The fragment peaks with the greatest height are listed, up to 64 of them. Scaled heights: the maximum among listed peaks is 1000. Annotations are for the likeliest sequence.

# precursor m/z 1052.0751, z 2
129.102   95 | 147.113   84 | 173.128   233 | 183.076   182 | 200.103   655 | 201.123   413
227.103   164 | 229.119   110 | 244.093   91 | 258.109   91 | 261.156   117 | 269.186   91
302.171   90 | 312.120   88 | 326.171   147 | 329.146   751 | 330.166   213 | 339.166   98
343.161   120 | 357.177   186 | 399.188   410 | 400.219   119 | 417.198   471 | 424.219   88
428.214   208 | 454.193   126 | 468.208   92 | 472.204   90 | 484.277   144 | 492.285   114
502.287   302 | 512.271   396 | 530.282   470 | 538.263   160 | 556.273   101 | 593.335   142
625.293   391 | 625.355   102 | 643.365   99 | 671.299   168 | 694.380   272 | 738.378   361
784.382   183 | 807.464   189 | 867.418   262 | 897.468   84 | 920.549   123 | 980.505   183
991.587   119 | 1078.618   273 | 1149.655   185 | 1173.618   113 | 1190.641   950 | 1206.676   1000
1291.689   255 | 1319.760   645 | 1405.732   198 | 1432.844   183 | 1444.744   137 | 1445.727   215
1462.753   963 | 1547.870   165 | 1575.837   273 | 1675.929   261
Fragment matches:
147.113: y1
492.285: y4
593.335: y5
694.380: y6
807.464: y7
920.549: y8
991.587: y9
1078.618: y10
1149.655: y11
1206.676: y12
1319.760: y13
1432.844: y14
1547.870: y15
1675.929: y17
200.103: b2
329.146: b3
428.214: b4
556.273: b6
671.299: b7
784.382: b8
897.468: b9
129.102: y1-H2O
183.076: b2-NH3
312.120: b3-NH3
468.208: b5-NH3
538.263: b6-H2O
400.219: a4
201.123: internal EV-CO
229.119: internal EV
244.093: internal GAD
258.109: internal QE
339.166: internal QEV-H2O
343.161: internal VGAD
357.177: internal QEV
Proposed peptide: AQEVGADIIGASALLTTTMIK (prob. 99%)
Modifications: none
Calculated monoisotopic mass: 2102.1293 Da
Intensity explained: 49%
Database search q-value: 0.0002
Precursor neutral mass: 2102.136 Da
Residues the ladder does not order: A1-Q2, G5-A6, T18-I20

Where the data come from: Enzymatic digestion was performed using trypsin. Mass spectrometer Orbitrap Exploris 480, fragmentation HCD.